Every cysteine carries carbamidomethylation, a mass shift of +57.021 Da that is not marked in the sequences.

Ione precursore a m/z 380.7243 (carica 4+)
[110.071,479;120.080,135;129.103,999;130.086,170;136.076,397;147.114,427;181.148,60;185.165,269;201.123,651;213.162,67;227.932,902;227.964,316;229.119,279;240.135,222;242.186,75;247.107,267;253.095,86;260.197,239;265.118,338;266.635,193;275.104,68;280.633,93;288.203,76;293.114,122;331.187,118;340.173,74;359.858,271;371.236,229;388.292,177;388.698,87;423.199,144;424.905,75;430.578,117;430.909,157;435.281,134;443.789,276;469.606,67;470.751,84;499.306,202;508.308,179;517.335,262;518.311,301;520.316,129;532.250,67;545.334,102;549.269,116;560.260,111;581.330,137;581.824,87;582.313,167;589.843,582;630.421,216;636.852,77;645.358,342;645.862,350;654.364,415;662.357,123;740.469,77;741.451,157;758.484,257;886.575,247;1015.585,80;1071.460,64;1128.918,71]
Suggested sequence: IVEYEKQLEKIK - 99%
Mass error: +1.5 ppm; Cleavages seen: 11 of 11; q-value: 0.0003; Protein match: ATP synthase peripheral stalk subunit d, mitochondrial (ATP5H, G5BND2); Protein's organism: Heterocephalus glaber; Order not fixed by the main ion series: none
Peak identities:
[110.071,479 <none>;120.080,135 <none>;129.103,999 <y_1-H2O>;130.086,170 <y_1-NH3>;136.076,397 <Y immonium>;147.114,427 <y_1>;181.148,60 <none>;185.165,269 <a_2>;201.123,651 <int(VE-CO)>;213.162,67 <b_2>;227.932,902 <none>;227.964,316 <none>;229.119,279 <int(VE)>;240.135,222 <none>;242.186,75 <y_2-H2O>;247.107,267 <none>;253.095,86 <none>;260.197,239 <y_2>;265.118,338 <int(EY-CO)>;266.635,193 <none>;275.104,68 <int(EY-H2O)>;280.633,93 <none>;288.203,76 <none>;293.114,122 <int(EY)>;331.187,118 <none>;340.173,74 <none>;359.858,271 <none>;371.236,229 <y_6-NH3^2+>;388.292,177 <y_3>;388.698,87 <none>;423.199,144 <none>;424.905,75 <none>;430.578,117 <none>;430.909,157 <none>;435.281,134 <y_7-NH3^2+>;443.789,276 <y_7^2+>;469.606,67 <y_11^3+>;470.751,84 <none>;499.306,202 <y_8-H2O^2+>;508.308,179 <y_8^2+>;517.335,262 <y_4>;518.311,301 <none>;520.316,129 <none>;532.250,67 <none>;545.334,102 <none>;549.269,116 <int(YEKQ)>;560.260,111 <none>;581.330,137 <y_9-NH3^2+>;581.824,87 <none>;582.313,167 <none>;589.843,582 <y_9^2+>;630.421,216 <y_5>;636.852,77 <none>;645.358,342 <y_10-H2O^2+>;645.862,350 <y_10-NH3^2+>;654.364,415 <y_10^2+>;662.357,123 <none>;740.469,77 <y_6-H2O>;741.451,157 <y_6-NH3>;758.484,257 <y_6>;886.575,247 <y_7>;1015.585,80 <none>;1071.460,64 <none>;1128.918,71 <none>]

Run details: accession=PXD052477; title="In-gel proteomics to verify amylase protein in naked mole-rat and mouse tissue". Species listed for the study: Mus musculus and Heterocephalus glaber. Sample details: extract: in-gel tryptic digest. Protease: trypsin. How were the spectra acquired? On Orbitrap Exploris 480, using HCD.